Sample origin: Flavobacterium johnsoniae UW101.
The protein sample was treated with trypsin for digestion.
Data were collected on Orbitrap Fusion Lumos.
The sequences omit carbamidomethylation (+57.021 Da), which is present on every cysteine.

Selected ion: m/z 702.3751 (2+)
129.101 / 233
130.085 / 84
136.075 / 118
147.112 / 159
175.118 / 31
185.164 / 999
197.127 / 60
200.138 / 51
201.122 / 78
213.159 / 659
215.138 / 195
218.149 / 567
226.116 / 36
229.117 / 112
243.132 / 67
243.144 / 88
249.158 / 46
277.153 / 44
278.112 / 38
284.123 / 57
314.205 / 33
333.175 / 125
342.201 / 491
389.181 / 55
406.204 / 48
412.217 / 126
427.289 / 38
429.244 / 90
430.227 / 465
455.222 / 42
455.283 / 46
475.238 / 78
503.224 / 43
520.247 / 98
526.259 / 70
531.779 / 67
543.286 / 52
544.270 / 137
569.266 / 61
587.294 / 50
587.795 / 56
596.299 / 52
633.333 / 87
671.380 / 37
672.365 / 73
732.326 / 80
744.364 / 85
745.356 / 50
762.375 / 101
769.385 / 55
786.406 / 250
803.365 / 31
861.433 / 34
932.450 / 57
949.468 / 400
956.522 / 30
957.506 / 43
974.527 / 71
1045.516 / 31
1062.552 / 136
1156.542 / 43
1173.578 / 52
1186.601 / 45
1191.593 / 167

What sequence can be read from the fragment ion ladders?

Precursor: m/z 702.3751; charge: 2+; neutral mass: 1402.736 Da.

y ladder (C-terminus first), start = water + proton (19.018):
y1 147.112: +128.094 = K
y2 218.149: +71.037 = A
y3 333.175: +115.026 = tentatively D
y4 430.227: +97.052 = P
y5 544.270: +114.043 = N
y6 672.365: +128.095 = K
y7 786.406: +114.041 = N
y8 949.468: +163.062 = Y
y9 1062.552: +113.084 = L/I
y10 1191.593: +129.041 = E
Delta (MH+ - last y): 212.15 = a gap that may be L/I + V (this step gives no order)

b-ion ladder, read starting at the N-terminus, from a single proton (1.007):
b2 213.159: +212.152 = a gap that may be L/I + V (this step gives no order)
b3 342.201: +129.042 = E
b4 455.283: +113.082 = L/I
b? 974.527: +519.244 = residues not identified by this step
b? 1186.601: +212.074 = a gap that may be D + P (this step gives no order)
Whole peptide (MH+, less water) minus the last b ion: 199.13 = a gap that may be A + K (this step gives no order)

These steps get as far as {212.152}ELYNKNP{115.026}AK, leaving the gaps open. L stands for leucine or isoleucine, which have the same mass.

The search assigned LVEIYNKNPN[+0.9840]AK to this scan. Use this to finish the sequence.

212.152: LV, 212.152 by calculation
115.026: N[+0.9840], 115.027 by calculation
The whole peptide comes to 1402.746 Da, against 1402.736 measured.

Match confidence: 99%
Peak assignments:
ion	m/z
y1-H2O	129.101
y1-NH3	130.085
imm(Y)	136.075
y1	147.112
a2	185.164
y2-H2O	200.138
y2-NH3	201.122
b2	213.159
EI-CO internal	215.138
y2	218.149
VE internal	229.117
EI internal	243.132
NK internal	243.144
IY-CO internal	249.158
IY internal	277.153
YN internal	278.112
PN[+0.9840]A internal	284.123
a3	314.205
y3	333.175
b3	342.201
YNK internal	406.204
y4-H2O	412.217
a4	427.289
y4	430.227
KNPN[+0.9840] internal	455.222
b4	455.283
y8++	475.238
YNKN internal	520.247
y9++	531.779
y5	544.270
y10-H2O++	587.294
y10-H2O++ iso1	587.795
y10++	596.299
y6	672.365
y7-NH3	769.385
y7	786.406
y8-NH3	932.450
y8	949.468
b8-H2O	956.522
b8-NH3	957.506
b8	974.527
y9-NH3	1045.516
y9	1062.552
y10-H2O	1173.578
b10	1186.601
y10	1191.593